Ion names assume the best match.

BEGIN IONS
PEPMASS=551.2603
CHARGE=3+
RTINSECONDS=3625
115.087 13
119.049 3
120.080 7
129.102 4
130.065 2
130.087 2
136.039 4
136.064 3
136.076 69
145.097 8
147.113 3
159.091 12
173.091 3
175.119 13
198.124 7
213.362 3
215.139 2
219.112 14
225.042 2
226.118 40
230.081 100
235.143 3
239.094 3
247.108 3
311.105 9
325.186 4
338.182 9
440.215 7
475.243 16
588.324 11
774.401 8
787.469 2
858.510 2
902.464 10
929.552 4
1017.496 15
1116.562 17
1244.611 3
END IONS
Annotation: {"136.08": "Imm-Y", "159.09": "Imm-W", "175.12": "y1", "198.12": "PQ-CO internal", "226.12": "PQ internal", "247.11": "b2-CH4SO", "311.11": "b2", "325.19": "PQV internal", "338.18": "y2", "440.22": "PQVD internal", "475.24": "y3", "588.32": "y4", "774.40": "y5", "902.46": "y6", "1017.50": "y7", "1116.56": "y8", "1244.61": "y9"}
Candidate: YM[Oxidation]PQVDQWLHYR 99%
Mods: oxidation on M2
Chemical formula: C76H106N20O20S
Theoretical neutral mass: 1650.7613 Da
Error: -1.3 ppm
Bonds covered: 10 of 11
Observed mass: 1650.759 Da
Order not shown by the fragments: Y1-M2

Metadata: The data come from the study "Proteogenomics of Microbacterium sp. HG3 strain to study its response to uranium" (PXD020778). Sample organism: Microbacterium sp. Protein digestion was performed with trypsin. Data were collected on Q Exactive HF.